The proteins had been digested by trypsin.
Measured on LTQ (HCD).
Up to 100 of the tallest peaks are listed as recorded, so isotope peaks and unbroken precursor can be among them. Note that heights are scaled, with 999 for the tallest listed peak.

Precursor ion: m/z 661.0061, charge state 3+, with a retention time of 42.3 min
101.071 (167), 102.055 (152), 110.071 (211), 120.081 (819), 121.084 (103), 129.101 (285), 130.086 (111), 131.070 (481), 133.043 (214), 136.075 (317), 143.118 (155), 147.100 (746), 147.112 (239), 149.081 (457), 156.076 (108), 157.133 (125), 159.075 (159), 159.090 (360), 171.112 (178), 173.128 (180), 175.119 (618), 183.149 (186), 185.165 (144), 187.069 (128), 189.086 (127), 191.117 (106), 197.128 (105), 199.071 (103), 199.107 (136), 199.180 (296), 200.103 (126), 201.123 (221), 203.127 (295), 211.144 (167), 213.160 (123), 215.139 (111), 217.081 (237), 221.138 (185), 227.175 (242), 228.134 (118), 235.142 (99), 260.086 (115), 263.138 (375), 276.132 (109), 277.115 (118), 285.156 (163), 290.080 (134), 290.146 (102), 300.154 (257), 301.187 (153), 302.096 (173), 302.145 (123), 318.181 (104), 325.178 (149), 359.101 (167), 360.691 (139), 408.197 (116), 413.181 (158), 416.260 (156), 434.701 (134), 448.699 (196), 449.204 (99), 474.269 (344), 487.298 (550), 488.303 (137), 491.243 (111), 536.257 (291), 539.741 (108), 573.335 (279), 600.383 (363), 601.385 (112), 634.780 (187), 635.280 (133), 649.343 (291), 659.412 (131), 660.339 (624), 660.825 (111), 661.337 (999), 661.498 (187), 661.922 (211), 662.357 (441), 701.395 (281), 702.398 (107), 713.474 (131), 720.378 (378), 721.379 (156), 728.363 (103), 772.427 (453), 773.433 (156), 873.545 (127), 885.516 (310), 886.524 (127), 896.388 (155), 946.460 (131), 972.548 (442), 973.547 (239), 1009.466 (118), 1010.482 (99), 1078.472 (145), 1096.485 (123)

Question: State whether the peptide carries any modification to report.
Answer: Yes, this peptide carries carbamidomethylation on C8.

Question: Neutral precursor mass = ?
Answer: 1979.996 Da [(m/z − 1.00728) × 3].

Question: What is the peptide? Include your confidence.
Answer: HGNVQLAC[Carbamidomethyl]ESLAQVALDR (0.99)

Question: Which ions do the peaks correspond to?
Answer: 101.071 Q immonium, 102.055 E immonium, 110.071 H immonium, 133.043 C(cam) immonium, 175.119 y1, 290.146 y2, 300.154 int(ALD), 325.178 b6++, 360.691 b7++, 408.197 b4, 474.269 y4, 536.257 b5, 539.741 b10-H2O++, 573.335 y5, 649.343 b6, 701.395 y6, 702.398 y6 isotope, 720.378 b7, 721.379 b7 isotope, 772.427 y7, 773.433 y7 isotope, 885.516 y8, 886.524 y8 isotope, 972.548 y9, 973.547 y9 isotope, 1009.466 b9, 1078.472 b10-H2O, 1096.485 b10

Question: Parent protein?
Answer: Protein phosphatase 2C 57 (PPH1, P49599), residues 318 to 335; it is shared, with other genes numbering 3.

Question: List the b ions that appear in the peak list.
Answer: b4, b5, b6, b7, b9 and b10.

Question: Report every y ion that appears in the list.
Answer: y1, y2, y4, y5, y6, y7, y8 and y9.